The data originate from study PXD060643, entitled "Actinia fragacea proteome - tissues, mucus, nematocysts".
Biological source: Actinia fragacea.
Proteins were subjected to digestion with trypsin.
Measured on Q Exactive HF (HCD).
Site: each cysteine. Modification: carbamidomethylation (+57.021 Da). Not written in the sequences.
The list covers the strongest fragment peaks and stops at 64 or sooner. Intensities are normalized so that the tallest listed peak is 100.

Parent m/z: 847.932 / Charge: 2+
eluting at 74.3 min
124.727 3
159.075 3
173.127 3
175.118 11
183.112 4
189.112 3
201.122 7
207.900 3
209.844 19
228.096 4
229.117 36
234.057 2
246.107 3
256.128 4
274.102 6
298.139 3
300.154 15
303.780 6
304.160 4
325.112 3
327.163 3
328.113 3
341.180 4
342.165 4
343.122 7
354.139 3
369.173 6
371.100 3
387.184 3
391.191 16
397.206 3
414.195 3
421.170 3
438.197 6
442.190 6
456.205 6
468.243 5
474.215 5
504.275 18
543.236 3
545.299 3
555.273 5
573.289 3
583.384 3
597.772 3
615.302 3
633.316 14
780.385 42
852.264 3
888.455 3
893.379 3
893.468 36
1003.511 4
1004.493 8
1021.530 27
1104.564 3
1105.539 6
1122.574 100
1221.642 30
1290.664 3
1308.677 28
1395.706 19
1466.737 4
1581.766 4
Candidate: LDASSVTQLFELSER
Certainty: firm, 99%
Also possible: -
Mods: none
Share of listed intensity explained: 79%
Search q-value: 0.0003
Cleavage: one end was not made by the enzyme
Residues the ladder does not order: none
Assigned peaks: 175.12 -> y1; 304.16 -> y2; 391.19 -> y3; 504.28 -> y4; 633.32 -> y5; 780.39 -> y6; 893.47 -> y7; 1021.53 -> y8; 1122.57 -> y9; 1221.64 -> y10; 1308.68 -> y11; 1395.71 -> y12; 1466.74 -> y13; 1581.77 -> y14; 229.12 -> b2; 300.15 -> b3; 387.18 -> b4; 474.22 -> b5; 573.29 -> b6; 615.30 -> y5-H2O; 1003.51 -> y8-H2O; 1004.49 -> y8-NH3; 1104.56 -> y9-H2O; 1105.54 -> y9-NH3; 1290.66 -> y11-H2O; 369.17 -> b4-H2O; 456.21 -> b5-H2O; 555.27 -> b6-H2O; 201.12 -> a2; 159.08 -> internal AS; 228.10 -> internal ASS-H2O; 246.11 -> internal ASS; 274.10 -> internal DAS